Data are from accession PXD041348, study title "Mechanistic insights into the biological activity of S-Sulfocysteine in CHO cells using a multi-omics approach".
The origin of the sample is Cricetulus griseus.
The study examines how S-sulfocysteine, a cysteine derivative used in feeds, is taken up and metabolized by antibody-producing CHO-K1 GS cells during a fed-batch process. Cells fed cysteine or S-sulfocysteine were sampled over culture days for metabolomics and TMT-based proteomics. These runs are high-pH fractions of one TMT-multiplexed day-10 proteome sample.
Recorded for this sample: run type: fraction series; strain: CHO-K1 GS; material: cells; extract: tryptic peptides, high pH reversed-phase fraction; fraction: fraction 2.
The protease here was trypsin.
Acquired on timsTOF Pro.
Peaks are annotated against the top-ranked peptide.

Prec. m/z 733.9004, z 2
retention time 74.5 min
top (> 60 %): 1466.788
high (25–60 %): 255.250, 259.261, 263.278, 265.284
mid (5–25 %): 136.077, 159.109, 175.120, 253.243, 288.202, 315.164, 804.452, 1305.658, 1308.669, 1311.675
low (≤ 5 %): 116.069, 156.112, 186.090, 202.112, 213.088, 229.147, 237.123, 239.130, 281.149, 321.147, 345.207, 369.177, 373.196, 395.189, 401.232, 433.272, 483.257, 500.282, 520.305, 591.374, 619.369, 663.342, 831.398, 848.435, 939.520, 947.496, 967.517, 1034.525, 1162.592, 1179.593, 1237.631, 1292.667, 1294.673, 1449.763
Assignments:
immonium Y 136.08
y1 175.12
y2 288.20
b1 433.27
y4-NH3 483.26
y4 500.28
b2 520.31
a3 591.37
b3 619.37
y5 663.34
b5 804.45
y7-NH3 831.40
y7 848.44
a6 939.52
y8 947.50
b6 967.52
y9 1034.53
b8 1179.59
b9 1292.67
p 1466.79
Suggested sequence: [+304.2071]-QSVNAYPDLR, probability 0.99
Modifications: a TMTpro tag on the N-terminus; Calculated monoisotopic mass: 1465.7850 Da; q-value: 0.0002; Order not fixed by the main ion series: N4-A5, P7-D8